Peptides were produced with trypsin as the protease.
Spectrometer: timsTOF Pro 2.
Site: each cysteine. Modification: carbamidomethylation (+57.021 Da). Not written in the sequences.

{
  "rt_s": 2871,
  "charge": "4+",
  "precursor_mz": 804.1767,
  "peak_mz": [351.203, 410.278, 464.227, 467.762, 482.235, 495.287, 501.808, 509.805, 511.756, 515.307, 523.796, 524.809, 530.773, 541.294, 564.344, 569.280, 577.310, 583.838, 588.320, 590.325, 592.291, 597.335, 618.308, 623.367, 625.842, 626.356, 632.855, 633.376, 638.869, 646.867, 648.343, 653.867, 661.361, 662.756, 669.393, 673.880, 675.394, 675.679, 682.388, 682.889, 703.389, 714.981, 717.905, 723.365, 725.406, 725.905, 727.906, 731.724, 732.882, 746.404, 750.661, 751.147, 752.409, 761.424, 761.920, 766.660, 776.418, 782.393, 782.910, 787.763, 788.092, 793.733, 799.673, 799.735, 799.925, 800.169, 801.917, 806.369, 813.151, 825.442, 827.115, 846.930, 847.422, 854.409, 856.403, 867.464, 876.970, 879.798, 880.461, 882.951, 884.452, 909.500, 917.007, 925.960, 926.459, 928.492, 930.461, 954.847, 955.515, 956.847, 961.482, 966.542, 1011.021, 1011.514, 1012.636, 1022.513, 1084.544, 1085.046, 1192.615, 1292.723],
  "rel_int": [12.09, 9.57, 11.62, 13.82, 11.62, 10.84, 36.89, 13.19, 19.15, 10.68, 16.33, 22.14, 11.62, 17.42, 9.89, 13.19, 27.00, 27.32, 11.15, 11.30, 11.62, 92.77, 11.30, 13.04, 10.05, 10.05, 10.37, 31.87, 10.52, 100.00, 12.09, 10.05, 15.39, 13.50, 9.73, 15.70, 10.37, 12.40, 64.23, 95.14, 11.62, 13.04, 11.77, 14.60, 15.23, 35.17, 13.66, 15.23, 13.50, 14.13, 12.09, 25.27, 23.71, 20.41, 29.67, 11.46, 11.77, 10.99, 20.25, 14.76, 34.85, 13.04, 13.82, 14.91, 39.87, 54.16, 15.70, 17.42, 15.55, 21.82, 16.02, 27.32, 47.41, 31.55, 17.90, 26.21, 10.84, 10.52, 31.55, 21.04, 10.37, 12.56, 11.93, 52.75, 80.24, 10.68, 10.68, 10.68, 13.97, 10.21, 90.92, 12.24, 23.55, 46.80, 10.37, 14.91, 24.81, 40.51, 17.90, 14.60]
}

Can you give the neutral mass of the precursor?
3212.678 Da. Working: subtract the proton mass 1.00728 from the m/z, then multiply by 4.

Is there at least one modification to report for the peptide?
Negative.

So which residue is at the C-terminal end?
That is arginine (R).

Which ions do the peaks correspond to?
ion	m/z
y4	464.227
y9 2+	511.756
b10 2+	523.796
y5	577.310
b11 2+	597.335
b12 2+	646.867
b6	648.343
b13-NH3 2+	673.880
b13 2+	682.388
b13 2+ 13C	682.889
y20 3+	723.365
b14 2+	725.905
b15-H2O 2+	752.409
b7	761.424
y14 2+	782.393
prec-H2O 4+	799.673
prec-NH3 4+	799.925
prec-NH3 4+ 13C	800.169
b24 3+	825.442
y15 2+	846.930
y7	854.409
b17-H2O 2+	867.464
b25 3+	879.798
b18-H2O 2+	917.007
y17 2+	925.960
y17 2+ 13C	926.459
y27 3+	954.847
y18 2+	961.482
y19 2+	1011.021
y19 2+ 13C	1011.514
y9	1022.513
y20 2+	1084.544
y20 2+ 13C	1085.046
b12	1292.723

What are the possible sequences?
DVHPAKIATIFVASAETVRANPANYLGTMR (confident, 99%)

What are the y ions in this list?
y4, y5, y7, y9, y14, y15, y17, y18, y19, y20 and y27.

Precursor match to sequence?
Compared with the calculated m/z (804.1764), the error amounts to +0.4 ppm.